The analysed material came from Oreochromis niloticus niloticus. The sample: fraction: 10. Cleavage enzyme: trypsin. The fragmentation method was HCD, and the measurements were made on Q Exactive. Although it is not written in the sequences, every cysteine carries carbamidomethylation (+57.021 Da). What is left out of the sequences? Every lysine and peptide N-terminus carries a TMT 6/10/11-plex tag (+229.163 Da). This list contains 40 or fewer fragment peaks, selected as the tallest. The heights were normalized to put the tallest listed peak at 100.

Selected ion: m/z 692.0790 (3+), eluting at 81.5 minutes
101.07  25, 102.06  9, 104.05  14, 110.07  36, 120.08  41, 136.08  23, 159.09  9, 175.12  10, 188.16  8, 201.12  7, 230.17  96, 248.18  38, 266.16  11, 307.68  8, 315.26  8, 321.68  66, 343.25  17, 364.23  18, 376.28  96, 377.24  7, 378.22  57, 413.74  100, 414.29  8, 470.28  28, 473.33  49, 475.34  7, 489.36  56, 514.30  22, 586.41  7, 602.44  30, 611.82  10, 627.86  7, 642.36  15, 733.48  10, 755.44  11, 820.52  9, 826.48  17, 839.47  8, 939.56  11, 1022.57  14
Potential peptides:
1. FHQLALLSDSMLIK, probability 0.99
Modifications: only the fixed ones | Molecular formula: C90[13C]8H162N20[15N]2O24S | Theoretical neutral mass: 2073.2062 Da | Intensity explained: 76% | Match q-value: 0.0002 | Source protein: Aminopeptidase (ERAP1, A0A669EBT5) | Position in protein: 181-194 | Species: Oreochromis niloticus
Marked peaks:
- Q immonium, 101.07
- M immonium, 104.05
- H immonium, 110.07
- F immonium, 120.08
- int LS, 201.12
- whole tag, 230.17
- b3^2+, 321.68
- y1, 376.28
- b1, 377.24
- b4^2+, 378.22
- b5^2+, 413.74
- b6^2+, 470.28
- y2, 489.36
- b2, 514.30
- y3, 602.44
- b9^2+, 627.86
- b3, 642.36
- y4, 733.48
- b4, 755.44
- y5, 820.52
- b5, 826.48
- b6, 939.56
- y7, 1022.57